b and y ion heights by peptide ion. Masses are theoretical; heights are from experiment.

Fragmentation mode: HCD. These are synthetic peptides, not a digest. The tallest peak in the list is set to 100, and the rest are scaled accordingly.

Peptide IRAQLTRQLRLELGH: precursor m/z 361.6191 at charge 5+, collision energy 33
135.5999 | 1 "b2 2+"
156.0768 | 100 "y1"
171.1184 | 1 "b3 2+"
213.0982 | 10 "y2"
235.1477 | 1 "b4 2+"
270.1924 | 6 "b2"
284.6581 | 1 "y5 2+"
326.1823 | 3 "y3"
341.2296 | 2 "b3"
362.7086 | 1 "y6 2+"
374.5561 | 1 "y9 3+"
408.2387 | 9 "y10 3+"
412.9264 | 1 "b10 3+"
419.2507 | 13 "y7 2+"
445.9334 | 7 "y11 3+"
455.2249 | 2 "y4"
469.2881 | 5 "b4"
483.2800 | 7 "y8 2+"
484.2934 | 6 "b8 2+"
488.6196 | 1 "y12 3+"
493.6353 | 2 "b12 3+"
512.2986 | 2 "y13 3+"
531.3300 | 1 "b13 3+"
561.3306 | 5 "y9 2+"
568.3090 | 2 "y5"
668.3964 | 1 "y11 2+"
724.4100 | 1 "y6"

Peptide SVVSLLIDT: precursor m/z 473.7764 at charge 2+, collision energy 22
187.1077 | 100 "b2"
235.0925 | 13 "y2"
286.1761 | 13 "b3"
599.3763 | 14 "b6"
760.4451 | 33 "y7"

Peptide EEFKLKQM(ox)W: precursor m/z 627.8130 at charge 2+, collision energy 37
205.0972 | 96 "y1"
259.0925 | 100 "b2"
352.1326 | 50 "y2"
406.1609 | 13 "b3"
425.2362 | 11 "y6 2+"
480.1911 | 16 "y3"
498.7704 | 10 "y7 2+"
608.2861 | 55 "y4"
647.3399 | 26 "b5"
721.3702 | 62 "y5"
775.4349 | 13 "b6"
849.4651 | 37 "y6"
996.5335 | 19 "y7"

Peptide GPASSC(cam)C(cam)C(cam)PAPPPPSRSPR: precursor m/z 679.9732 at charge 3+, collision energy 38
155.0815 | 92 "b2"
175.1190 | 19 "y1"
226.1186 | 46 "b3"
272.1717 | 27 "y2"
398.7249 | 31 "y7 2+"
447.2512 | 47 "y8 2+"
495.7776 | 85 "y9 2+"
531.2961 | 23 "y10 2+"
579.8226 | 41 "y11 2+"
659.8379 | 29 "y12 2+"
819.8685 | 42 "y14 2+"
863.3845 | 68 "y15 2+"
906.9006 | 100 "y16 2+"
942.4191 | 86 "y17 2+"

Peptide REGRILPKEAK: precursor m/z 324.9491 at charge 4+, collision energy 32
147.1128 | 19 "y1"
218.1499 | 16 "y2"
250.1404 | 100 "b4 2+"
286.1510 | 4 "b2"
286.6738 | 1 "y5 2+"
306.6824 | 39 "b5 2+"
317.5347 | 1 "b8 3+"
343.1725 | 4 "b3"
347.1925 | 6 "y3"
360.5489 | 4 "b9 3+"
363.2245 | 46 "b6 2+"
384.2279 | 1 "b10 3+"
411.7509 | 6 "b7 2+"
475.2875 | 3 "y4"
475.7983 | 11 "b8 2+"
499.2736 | 2 "b4"
540.3196 | 1 "b9 2+"
572.3402 | 2 "y5"
575.8382 | 1 "b10 2+"
612.3576 | 2 "b5"
822.4944 | 1 "b7"

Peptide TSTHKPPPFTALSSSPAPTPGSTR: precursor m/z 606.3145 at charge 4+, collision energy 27
175.1190 | 1 "y1"
189.0870 | 1 "b2"
259.1401 | 25 "y5 2+"
309.6639 | 1 "y6 2+"
358.1903 | 48 "y7 2+"
363.1987 | 1 "y3"
375.2007 | 1 "b7 2+"
393.7089 | 1 "y8 2+"
420.2201 | 6 "y4"
423.7271 | 1 "b8 2+"
426.8995 | 1 "b12 3+"
427.1936 | 3 "b4"
442.2352 | 11 "y9 2+"
455.9102 | 3 "b13 3+"
485.7513 | 2 "y10 2+"
497.2613 | 3 "b9 2+"
517.2729 | 85 "y5"
529.2673 | 1 "y11 2+"
546.2825 | 1 "b16 3+"
547.7851 | 4 "b10 2+"
555.2885 | 14 "b5"
569.9615 | 3 "b17 3+"
583.3036 | 21 "b11 2+"
602.3124 | 11 "b18 3+"
618.3206 | 12 "y6"
635.9950 | 1 "b19 3+"
639.8457 | 26 "b12 2+"
652.3413 | 1 "b6"
668.3459 | 1 "b20 3+"
683.3617 | 18 "b13 2+"
687.3531 | 1 "b21 3+"
715.3677 | 100 "y15 2+"
715.3734 | 100 "y7"
716.3638 | 35 "b22 3+"
726.8777 | 5 "b14 2+"
749.3940 | 1 "b7"
770.3937 | 27 "b15 2+"
774.4010 | 1 "y23 3+"
786.4105 | 7 "y8"
788.9019 | 1 "y16 2+"
818.9201 | 2 "b16 2+"
837.4283 | 2 "y17 2+"
846.4468 | 2 "b8"
854.4387 | 23 "b17 2+"
883.4632 | 6 "y9"
953.4889 | 2 "b19 2+"
993.5153 | 2 "b9"
1094.5629 | 1 "b10"
1165.6000 | 2 "b11"
1278.6841 | 1 "b12"
1539.7802 | 1 "b15"

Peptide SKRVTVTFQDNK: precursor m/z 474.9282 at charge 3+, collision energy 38
147.1128 | 33 "y1"
186.6213 | 2 "b3 2+"
216.1343 | 5 "b2"
236.1555 | 1 "b4 2+"
261.1557 | 100 "y2"
286.6794 | 10 "b5 2+"
326.1585 | 5 "y5 2+"
336.2136 | 7 "b6 2+"
372.2354 | 32 "b3"
376.1827 | 51 "y3"
386.7374 | 7 "b7 2+"
460.2716 | 5 "b8 2+"
471.3038 | 18 "b4"
504.2412 | 39 "y4"
572.3515 | 45 "b5"
604.3251 | 2 "y10 2+"
651.3097 | 47 "y5"
671.4199 | 25 "b6"
752.3574 | 36 "y6"
772.4676 | 15 "b7"
851.4258 | 3 "y7"
919.5359 | 6 "b8"

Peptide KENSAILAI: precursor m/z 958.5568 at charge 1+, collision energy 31
258.1448 | 9 "b2"
372.1878 | 8 "b3"
459.2198 | 9 "b4"
530.2569 | 46 "b5"
643.3409 | 100 "b6"
756.4250 | 61 "b7"
827.4622 | 51 "b8"

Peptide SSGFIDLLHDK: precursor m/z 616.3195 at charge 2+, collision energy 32
147.1128 | 6 "y1"
175.0713 | 25 "b2"
232.0928 | 26 "b3"
262.1397 | 19 "y2"
370.7005 | 1 "y6 2+"
379.1612 | 22 "b4"
399.1987 | 57 "y3"
427.2425 | 11 "y7 2+"
492.2453 | 4 "b5"
500.7767 | 10 "y8 2+"
512.2827 | 26 "y4"
529.2875 | 21 "y9 2+"
572.8035 | 12 "y10 2+"
625.3668 | 33 "y5"
720.3563 | 2 "b7"
740.3937 | 100 "y6"
833.4404 | 1 "b8"
853.4778 | 83 "y7"
970.4993 | 2 "b9"
1000.5462 | 15 "y8"
1057.5676 | 41 "y9"
1085.5262 | 2 "b10"
1144.5997 | 3 "y10"

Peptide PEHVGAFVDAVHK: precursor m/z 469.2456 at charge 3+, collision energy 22
147.1128 | 11 "y1"
227.1026 | 14 "b2"
227.6423 | 5 "y4 2+"
232.1186 | 2 "b4 2+"
260.6294 | 8 "b5 2+"
284.1717 | 10 "y2"
285.1557 | 12 "y5 2+"
296.1479 | 15 "b6 2+"
334.6899 | 31 "y6 2+"
364.1616 | 10 "b3"
369.6821 | 49 "b7 2+"
383.2401 | 8 "y3"
408.2242 | 24 "y7 2+"
419.2163 | 22 "b8 2+"
443.7427 | 4 "y8 2+"
454.2773 | 19 "y4"
472.2534 | 11 "y9 2+"
476.7298 | 23 "b9 2+"
512.2484 | 6 "b10 2+"
520.2514 | 6 "b5"
521.7877 | 8 "y10 2+"
561.7825 | 2 "b11 2+"
569.3042 | 100 "y5"
590.3171 | 42 "y11 2+"
591.2885 | 37 "b6"
630.3120 | 14 "b12 2+"
654.8384 | 14 "y12 2+"
668.3726 | 39 "y6"
738.3569 | 55 "b7"
815.4410 | 9 "y7"
837.4254 | 5 "b8"
886.4781 | 3 "y8"
943.4996 | 4 "y9"
952.4523 | 2 "b9"
1122.5579 | 2 "b11"

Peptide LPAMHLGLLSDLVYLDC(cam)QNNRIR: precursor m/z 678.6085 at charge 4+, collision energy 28
175.1190 | 7 "y1"
211.1441 | 15 "b2"
288.2030 | 22 "y2"
360.6967 | 7 "b7 2+"
417.2387 | 10 "b8 2+"
480.7433 | 15 "y7 2+"
538.2567 | 12 "y8 2+"
574.8102 | 36 "b11 2+"
594.7988 | 25 "y9 2+"
631.3523 | 9 "b12 2+"
676.3304 | 100 "y10 2+"
680.8865 | 5 "b13 2+"
720.3862 | 12 "b7"
725.8646 | 52 "y11 2+"
782.4067 | 20 "y12 2+"
833.4702 | 25 "b8"
839.9201 | 21 "y13 2+"
866.7808 | 30 "y22 3+"
883.4362 | 40 "y14 2+"
939.9781 | 9 "y15 2+"
1025.0309 | 10 "y17 2+"
1148.6133 | 10 "b11"